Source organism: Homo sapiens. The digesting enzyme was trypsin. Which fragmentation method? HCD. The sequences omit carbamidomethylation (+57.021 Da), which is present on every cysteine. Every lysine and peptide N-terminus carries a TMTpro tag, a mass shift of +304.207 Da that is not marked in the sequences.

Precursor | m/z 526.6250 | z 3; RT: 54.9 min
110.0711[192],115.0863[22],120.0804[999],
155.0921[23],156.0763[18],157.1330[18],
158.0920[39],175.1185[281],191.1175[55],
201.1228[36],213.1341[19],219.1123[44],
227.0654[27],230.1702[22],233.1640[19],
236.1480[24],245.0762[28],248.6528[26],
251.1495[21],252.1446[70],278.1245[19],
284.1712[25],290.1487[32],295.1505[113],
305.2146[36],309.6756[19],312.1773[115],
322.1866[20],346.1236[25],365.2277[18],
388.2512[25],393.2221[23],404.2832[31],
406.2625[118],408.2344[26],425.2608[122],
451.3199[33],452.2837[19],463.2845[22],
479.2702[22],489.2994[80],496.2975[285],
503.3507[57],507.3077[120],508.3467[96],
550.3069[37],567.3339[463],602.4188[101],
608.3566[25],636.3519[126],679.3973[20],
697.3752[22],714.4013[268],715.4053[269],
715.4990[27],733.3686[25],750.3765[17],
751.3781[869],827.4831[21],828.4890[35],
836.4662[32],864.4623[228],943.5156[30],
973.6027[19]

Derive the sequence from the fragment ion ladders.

For the precursor at m/z 526.6250 in charge state 3+, the neutral mass is 1576.853 Da.

We read the y series from the C-terminus, starting from water plus a proton (19.018):
y1 175.1185: +156.1007 = R
y2 312.1773: +137.0588 = H
y3 425.2608: +113.0835 = L/I
y4 496.2975: +71.0367 = A
y5 567.3339: +71.0364 = A
y6 714.4013: +147.0674 = F
y7 827.4831: +113.0818 = L/I
Spacing between the final y ion and MH+: 750.38 = residues left unassigned

The b ladder begins at 1.007 (a proton) and is read from the N-terminus:
b1 406.2625: +405.2552 = T with the terminal +304.21
b2 507.3077: +101.0452 = T
b3 636.3519: +129.0442 = E
b4 751.3781: +115.0262 = D
b5 864.4623: +113.0842 = L/I

The assignment is TTEDLFAAIHR, and calculation gives its mass as 1576.853 Da. Caveat: nothing in these steps tells L from I.

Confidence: 0.99
Peak identities:
* 175.12 = y1
* 312.18 = y2
* 425.26 = y3
* 213.13 = y3++
* 496.30 = y4
* 248.65 = y4++
* 567.33 = y5
* 284.17 = y5++
* 714.40 = y6
* 827.48 = y7
* 406.26 = b1
* 507.31 = b2
* 636.35 = b3
* 751.38 = b4
* 864.46 = b5
* 158.09 = y1-NH3
* 295.15 = y2-NH3
* 408.23 = y3-NH3
* 479.27 = y4-NH3
* 550.31 = y5-NH3
* 697.38 = y6-NH3
* 489.30 = b2-H2O
* 733.37 = b4-H2O
* 608.36 = a3
* 836.47 = a5
* 191.12 = FA-CO internal
* 219.11 = FA internal
* 227.07 = ED-H2O internal
* 245.08 = ED internal
* 251.15 = IH internal
* 290.15 = FAA internal
* 322.19 = AIH internal
* 346.12 = TED internal
* 393.22 = AAIH internal
* 110.07 = imm(H)
* 120.08 = imm(F)
* 305.21 = tag ion